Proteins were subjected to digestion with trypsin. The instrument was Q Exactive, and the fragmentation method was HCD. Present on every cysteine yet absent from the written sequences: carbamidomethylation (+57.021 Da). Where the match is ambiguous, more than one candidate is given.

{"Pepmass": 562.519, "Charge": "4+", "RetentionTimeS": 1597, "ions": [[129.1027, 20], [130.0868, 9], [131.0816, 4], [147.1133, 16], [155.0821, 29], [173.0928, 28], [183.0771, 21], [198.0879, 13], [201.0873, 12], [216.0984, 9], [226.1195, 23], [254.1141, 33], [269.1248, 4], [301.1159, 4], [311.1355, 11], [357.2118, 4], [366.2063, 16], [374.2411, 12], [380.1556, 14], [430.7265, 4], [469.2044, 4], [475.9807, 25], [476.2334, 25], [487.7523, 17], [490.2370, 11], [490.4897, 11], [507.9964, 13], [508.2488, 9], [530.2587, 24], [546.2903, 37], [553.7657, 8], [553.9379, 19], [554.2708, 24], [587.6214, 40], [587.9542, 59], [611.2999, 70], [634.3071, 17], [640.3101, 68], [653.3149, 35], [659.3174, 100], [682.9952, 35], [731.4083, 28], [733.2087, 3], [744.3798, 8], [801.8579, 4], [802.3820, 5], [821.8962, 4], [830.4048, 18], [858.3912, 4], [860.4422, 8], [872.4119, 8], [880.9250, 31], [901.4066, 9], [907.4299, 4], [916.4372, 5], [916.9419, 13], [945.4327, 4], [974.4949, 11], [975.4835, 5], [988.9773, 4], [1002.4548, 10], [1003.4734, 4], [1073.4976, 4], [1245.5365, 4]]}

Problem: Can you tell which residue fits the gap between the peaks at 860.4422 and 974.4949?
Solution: The separation is 114.0527, consistent with asparagine (N) at residue mass 114.0429.

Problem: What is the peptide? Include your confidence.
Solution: EAAGSATGDRDLENEGKGDQVK - very high, 99%

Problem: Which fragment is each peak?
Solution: 129.1027 y(1)-H2O; 130.0868 y(1)-NH3; 147.1133 y(1); 173.0928 a(2); 183.0771 b(2)-H2O; 198.0879 int(AGS-H2O); 201.0873 b(2); 216.0984 int(AGS); 254.1141 b(3)-H2O; 301.1159 int(NEG); 311.1355 b(4)-H2O; 357.2118 y(3)-NH3; 366.2063 y(7)++; 374.2411 y(3); 430.7265 y(8)++; 469.2044 b(6)-H2O; 487.7523 y(9)++; 530.2587 y(21)++++; 546.2903 y(5); 553.9379 y(15)+++; 554.2708 y(15)+++ isotope; 587.6214 y(16)+++; 587.9542 y(16)+++ isotope; 611.2999 y(17)+++; 640.3101 y(18)+++; 659.3174 y(19)+++; 682.9952 y(20)+++; 731.4083 y(7); 744.3798 y(13)++; 821.8962 y(15)-NH3++; 830.4048 y(15)++; 860.4422 y(8); 872.4119 y(16)-NH3++; 880.9250 y(16)++; 916.4372 y(17)++; 974.4949 y(9)